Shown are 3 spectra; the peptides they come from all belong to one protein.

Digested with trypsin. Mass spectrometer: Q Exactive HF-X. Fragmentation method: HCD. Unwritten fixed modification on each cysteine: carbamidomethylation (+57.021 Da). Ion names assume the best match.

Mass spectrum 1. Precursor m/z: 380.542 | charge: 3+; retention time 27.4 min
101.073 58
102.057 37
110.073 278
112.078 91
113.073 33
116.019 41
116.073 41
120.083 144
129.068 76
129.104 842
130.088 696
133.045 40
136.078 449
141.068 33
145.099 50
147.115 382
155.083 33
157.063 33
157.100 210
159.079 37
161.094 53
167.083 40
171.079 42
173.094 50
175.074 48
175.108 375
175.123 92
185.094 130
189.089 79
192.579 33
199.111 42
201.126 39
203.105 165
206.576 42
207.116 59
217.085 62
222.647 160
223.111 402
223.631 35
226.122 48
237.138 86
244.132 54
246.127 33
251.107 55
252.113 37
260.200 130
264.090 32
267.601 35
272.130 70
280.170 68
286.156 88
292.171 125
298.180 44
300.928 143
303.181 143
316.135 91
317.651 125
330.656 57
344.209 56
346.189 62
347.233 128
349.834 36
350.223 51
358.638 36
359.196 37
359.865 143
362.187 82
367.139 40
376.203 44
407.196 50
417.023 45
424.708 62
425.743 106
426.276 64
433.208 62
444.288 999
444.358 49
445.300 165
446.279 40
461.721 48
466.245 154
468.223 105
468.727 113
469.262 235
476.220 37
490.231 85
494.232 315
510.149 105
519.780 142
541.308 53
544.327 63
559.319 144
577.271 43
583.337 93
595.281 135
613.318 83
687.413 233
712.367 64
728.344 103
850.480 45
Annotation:
ion	m/z
y_1 +K	147.115
y_2 +L	260.200
y_3 +S	347.233
y_4 +P	444.288
y_4^2	222.647
y_5 +D	559.319
y_6 +K	687.413
y_6^2	344.209
y_7 +Y	850.480
y_7^2	425.743
y_8^2 +S	469.262
y_9^2 +T	519.780
b_2 +TT	203.105
y_1-18	129.104
y_1-17	130.088
y_4-18	426.276
y_5-18	541.308
b_2-18	185.094
b_3-18	272.130
a_2	175.108
internal-PSL-18	280.170
internal-PSL	298.180
internal-YKD	407.196
internal-SYKD	494.232
Imm-Y	136.078
Candidate: TTSYKDPSLK
Confidence in the match: 99%

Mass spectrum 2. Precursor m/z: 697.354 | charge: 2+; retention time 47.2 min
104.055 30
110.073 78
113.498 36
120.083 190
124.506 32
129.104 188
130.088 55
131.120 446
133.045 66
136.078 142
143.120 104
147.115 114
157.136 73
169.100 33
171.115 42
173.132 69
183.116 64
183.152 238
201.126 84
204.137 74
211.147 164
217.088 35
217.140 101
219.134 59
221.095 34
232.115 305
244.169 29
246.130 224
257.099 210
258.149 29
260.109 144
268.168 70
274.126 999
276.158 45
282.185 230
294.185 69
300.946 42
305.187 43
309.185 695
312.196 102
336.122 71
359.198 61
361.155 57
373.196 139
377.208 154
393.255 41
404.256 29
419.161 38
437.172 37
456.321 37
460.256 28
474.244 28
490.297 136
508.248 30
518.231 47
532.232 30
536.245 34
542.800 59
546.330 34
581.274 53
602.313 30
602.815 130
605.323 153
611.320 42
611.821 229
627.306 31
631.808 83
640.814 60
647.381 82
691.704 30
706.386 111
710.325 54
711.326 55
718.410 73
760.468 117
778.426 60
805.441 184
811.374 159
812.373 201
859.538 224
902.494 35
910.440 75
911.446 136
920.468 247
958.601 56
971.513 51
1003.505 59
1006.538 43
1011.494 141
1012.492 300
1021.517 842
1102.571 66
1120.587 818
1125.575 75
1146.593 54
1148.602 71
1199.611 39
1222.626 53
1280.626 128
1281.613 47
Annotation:
ion	m/z
y_1 +K	147.115
y_2 +E	276.158
y_3 +T	377.208
y_4 +L	490.297
y_5 +D	605.323
y_6 +I	718.410
y_7 +S	805.441
y_8 +D	920.468
y_9 +T	1021.517
y_10 +V	1120.587
y_11 +C	1280.626
y_11^2	640.814
b_2 +IC	274.126
b_3 +V	373.196
b_4 +T	474.244
y_1-18	129.104
y_1-17	130.088
y_2-18	258.149
y_3-18	359.198
y_9-18	1003.505
y_10-18	1102.571
y_11-18^2	631.808
a_2	246.130
Imm-C(cam)	133.045
Candidate: ICVTDSIDLTEK
Confidence in the match: 90%
Likely also present: YGDTVVLTAAVASK/2 at m/z 697.89, with b_2 221.095, y_3 305.187, b_3 336.122, y_4 404.256, b_4 437.172, b_5 536.245, y_6 546.330, y_7 647.381, y_8 760.468, y_9 859.538, y_10 958.601

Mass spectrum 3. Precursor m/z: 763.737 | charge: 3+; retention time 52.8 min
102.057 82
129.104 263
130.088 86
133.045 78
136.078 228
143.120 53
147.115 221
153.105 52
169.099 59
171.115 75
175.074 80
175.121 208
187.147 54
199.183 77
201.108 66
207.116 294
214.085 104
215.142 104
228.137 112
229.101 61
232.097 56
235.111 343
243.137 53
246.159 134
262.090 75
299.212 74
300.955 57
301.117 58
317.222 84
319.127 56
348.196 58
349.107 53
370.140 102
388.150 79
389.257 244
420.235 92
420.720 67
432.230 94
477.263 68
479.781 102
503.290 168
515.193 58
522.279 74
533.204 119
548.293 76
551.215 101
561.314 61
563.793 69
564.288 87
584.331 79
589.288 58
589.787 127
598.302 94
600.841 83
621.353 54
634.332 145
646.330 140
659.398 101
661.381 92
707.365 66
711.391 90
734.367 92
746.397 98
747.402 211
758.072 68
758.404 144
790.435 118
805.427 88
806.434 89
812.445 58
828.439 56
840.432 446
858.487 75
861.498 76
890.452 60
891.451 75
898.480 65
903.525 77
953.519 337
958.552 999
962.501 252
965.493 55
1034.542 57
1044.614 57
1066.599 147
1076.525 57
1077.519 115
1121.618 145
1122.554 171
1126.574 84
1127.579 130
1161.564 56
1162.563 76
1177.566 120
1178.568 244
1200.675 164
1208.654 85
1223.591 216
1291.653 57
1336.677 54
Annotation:
ion	m/z
y_1 +K	147.115
y_3 +GI	317.222
y_5 +GE	503.290
y_6 +M	634.332
y_9 +SQL	962.501
y_10 +C	1122.554
y_11 +T	1223.591
y_12 +I	1336.677
b_5	598.302
b_6 +L	711.391
b_7 +E	840.432
b_7^2	420.720
b_8 +I	953.519
b_8^2	477.263
b_9 +I	1066.599
b_10^2 +T	584.331
b_14^2	828.439
y_1-18	129.104
y_1-17	130.088
y_3-18	299.212
Imm-E	102.057
Imm-C(cam)	133.045
Candidate: RTPENLEIITCSQLMGEGIK
Confidence in the match: 99%
Likely also present: SSGSSYPSLLQCLK/2 at m/z 763.89, with b_2 175.074, b_3 232.097, b_4 319.127, y_3 420.235, y_4 548.293, y_5 661.381, y_7 861.498, y_8 958.552, y_9 1121.618, y_10 1208.654

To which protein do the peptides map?
Putative ribose-phosphate pyrophosphokinase (prs, A0AAW9K5U8, Carnobacterium maltaromaticum).

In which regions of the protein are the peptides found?
TTSYKDPSLK (2-11), ICVTDSIDLTEK (274-285), RTPENLEIITCSQLMGEGIK (286-305).

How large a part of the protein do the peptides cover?
Sequence coverage: 42/319 residues, 13%.